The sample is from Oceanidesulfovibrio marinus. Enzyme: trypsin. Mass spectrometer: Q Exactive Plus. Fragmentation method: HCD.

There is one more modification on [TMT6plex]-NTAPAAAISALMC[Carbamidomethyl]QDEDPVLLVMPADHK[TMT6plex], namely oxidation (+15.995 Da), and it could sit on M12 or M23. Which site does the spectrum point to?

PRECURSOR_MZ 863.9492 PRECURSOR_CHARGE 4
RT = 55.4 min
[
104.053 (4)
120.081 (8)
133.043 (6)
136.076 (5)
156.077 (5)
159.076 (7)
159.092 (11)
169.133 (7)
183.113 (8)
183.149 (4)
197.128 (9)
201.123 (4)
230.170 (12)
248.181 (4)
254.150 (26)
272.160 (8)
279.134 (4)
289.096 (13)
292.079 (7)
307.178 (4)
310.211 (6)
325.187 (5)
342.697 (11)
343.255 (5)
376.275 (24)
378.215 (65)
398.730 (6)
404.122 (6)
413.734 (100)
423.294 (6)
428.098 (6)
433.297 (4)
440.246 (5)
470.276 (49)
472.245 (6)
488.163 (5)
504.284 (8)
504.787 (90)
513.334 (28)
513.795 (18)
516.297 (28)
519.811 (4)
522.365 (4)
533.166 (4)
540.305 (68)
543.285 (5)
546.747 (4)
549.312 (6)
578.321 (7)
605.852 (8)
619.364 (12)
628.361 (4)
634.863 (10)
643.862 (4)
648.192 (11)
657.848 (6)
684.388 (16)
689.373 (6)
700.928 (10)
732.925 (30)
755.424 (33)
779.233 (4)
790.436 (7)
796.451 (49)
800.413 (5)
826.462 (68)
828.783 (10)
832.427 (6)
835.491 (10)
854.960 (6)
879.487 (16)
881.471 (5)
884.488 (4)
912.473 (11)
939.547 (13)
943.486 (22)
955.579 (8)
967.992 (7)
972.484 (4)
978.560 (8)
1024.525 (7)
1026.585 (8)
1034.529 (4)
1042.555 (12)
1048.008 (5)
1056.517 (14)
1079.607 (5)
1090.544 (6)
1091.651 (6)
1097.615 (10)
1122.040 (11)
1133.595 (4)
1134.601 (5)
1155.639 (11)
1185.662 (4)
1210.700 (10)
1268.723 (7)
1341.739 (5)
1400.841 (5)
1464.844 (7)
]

Placement on M23 fits y11++ at 732.925, y6 at 943.486 and y16++ at 1056.517; placement on M12 does not. It sits on M23: [TMT6plex]-NTAPAAAISALMC[Carbamidomethyl]QDEDPVLLVM[Oxidation]PADHK[TMT6plex].

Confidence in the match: almost certain, 99%
Peak identities:
- 104.053: immonium M
- 133.043: immonium C(cam)
- 230.170: tag ion
- 254.150: int. AIS-H2O
- 272.160: int. AIS
- 310.211: int. PVL
- 376.275: y1
- 398.730: y5++
- 404.122: int. C[Carbamidomethyl]QD
- 423.294: int. PVLL
- 440.246: y6-CH4SO++
- 472.245: y6++
- 488.163: int. QDED
- 513.334: y2
- 516.297: b3
- 522.365: int. PVLLV
- 533.166: int. C[Carbamidomethyl]QDE
- 578.321: y8++
- 628.361: y3
- 634.863: y9++
- 684.388: b5
- 700.928: y11-CH4SO++
- 732.925: y11++
- 755.424: b6
- 790.436: y12++
- 796.451: y5
- 826.462: b7
- 854.960: y13++
- 879.487: y6-CH4SO
- 912.473: y14++
- 939.547: b8
- 943.486: y6
- 967.992: y15-NH3++
- 978.560: y7-CH4SO
- 1024.525: y16-CH4SO++
- 1026.585: b9
- 1042.555: y7
- 1048.008: y16-NH3++
- 1056.517: y16++
- 1079.607: b10-H2O
- 1097.615: b10
- 1122.040: y17++
- 1155.639: y8
- 1210.700: b11
- 1268.723: y9
- 1341.739: b12
- 1400.841: y11-CH4SO
- 1464.844: y11